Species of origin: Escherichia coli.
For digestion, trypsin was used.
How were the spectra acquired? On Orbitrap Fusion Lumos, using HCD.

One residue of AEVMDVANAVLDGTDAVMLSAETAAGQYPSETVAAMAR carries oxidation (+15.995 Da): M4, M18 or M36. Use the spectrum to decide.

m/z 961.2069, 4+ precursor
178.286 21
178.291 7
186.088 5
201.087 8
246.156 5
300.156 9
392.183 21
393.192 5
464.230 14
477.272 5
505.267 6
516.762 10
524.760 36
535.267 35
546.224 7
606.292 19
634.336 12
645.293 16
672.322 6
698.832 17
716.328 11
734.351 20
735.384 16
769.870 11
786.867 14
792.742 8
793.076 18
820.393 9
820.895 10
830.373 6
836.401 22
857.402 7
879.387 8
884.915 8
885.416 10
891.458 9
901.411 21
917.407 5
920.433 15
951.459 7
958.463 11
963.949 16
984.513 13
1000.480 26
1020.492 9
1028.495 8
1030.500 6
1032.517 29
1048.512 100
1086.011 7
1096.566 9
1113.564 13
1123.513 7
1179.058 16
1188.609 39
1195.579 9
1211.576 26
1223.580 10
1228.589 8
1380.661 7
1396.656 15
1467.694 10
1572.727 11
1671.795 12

So it is M36: AEVMDVANAVLDGTDAVMLSAETAAGQYPSETVAAM[Oxidation]AR. Checked against y10++ at 524.760, y5 at 535.267 and y10 at 1048.512: M36 fits, no fit for M18. Evidence: y10++ at 524.760, y5 at 535.267 and y10 at 1048.512. Fits M36. Does not fit M4.

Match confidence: very high, 99%
Identified fragments: y2 +AR = 246.156 | y3 +M[Oxidation] = 393.192 | y4 +A = 464.230 | y5 +A = 535.267 | y6 +V = 634.336 | y7 +T = 735.384 | y9 +SE = 951.459 | y10 +P = 1048.512 | y10++ = 524.760 | y11 +Y = 1211.576 | y11++ = 606.292 | y13 +GQ = 1396.656 | y13++ = 698.832 | y14 +A = 1467.694 | y14++ = 734.351 | y15++ +A = 769.870 | y16++ +T = 820.393 | y17++ +E = 884.915 | y18++ +A = 920.433 | y19++ +S = 963.949 | y20++ +L = 1020.492 | y21++ +M = 1086.011 | b2 +AE = 201.087 | b3 +V = 300.156 | b5 +MD = 546.224 | b6 +V = 645.293 | b7 +A = 716.328 | b8 +N = 830.373 | b9 +A = 901.411 | b10 +V = 1000.480 | b11 +L = 1113.564 | b12 +D = 1228.589 | b16 = 1572.727 | b17 +V = 1671.795 | y10-CH4SO = 984.513 | y10-H2O = 1030.500 | internal-AN = 186.088 | y16++ iso1 = 820.895 | y17++ iso1 = 885.416